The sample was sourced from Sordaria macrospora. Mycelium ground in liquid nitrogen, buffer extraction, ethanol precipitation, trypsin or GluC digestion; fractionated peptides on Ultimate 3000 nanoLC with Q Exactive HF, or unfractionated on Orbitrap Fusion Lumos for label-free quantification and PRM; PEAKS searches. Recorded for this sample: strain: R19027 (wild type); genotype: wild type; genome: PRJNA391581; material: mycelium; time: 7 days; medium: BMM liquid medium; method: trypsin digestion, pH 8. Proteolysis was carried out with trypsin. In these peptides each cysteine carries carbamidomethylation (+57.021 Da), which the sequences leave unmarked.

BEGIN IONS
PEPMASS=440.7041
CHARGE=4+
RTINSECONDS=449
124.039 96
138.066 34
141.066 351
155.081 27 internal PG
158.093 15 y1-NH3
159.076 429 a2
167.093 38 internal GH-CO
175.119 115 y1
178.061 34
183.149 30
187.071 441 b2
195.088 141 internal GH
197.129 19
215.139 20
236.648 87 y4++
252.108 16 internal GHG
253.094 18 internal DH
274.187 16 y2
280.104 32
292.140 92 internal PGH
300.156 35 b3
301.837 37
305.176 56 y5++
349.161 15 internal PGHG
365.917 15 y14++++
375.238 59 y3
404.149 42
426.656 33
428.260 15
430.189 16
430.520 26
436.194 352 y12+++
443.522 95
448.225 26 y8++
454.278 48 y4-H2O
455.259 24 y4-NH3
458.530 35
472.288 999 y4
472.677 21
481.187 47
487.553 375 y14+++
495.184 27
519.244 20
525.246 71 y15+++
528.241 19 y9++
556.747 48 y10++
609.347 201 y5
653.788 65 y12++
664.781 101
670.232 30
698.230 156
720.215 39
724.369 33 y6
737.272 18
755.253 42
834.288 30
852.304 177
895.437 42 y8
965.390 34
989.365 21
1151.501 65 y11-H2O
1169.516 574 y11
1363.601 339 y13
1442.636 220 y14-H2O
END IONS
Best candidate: GELPGHGGCGNDHPTVR
P(correct): 99%
Formula: C71H110N26O25S | Monoisotopic mass: 1758.7856 Da | Precursor mass error: +1.0 ppm | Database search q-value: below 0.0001 | Organism: Sordaria macrospora | Neutral mass: 1758.787 Da | Order taken from the database: G1-E2, G10-N11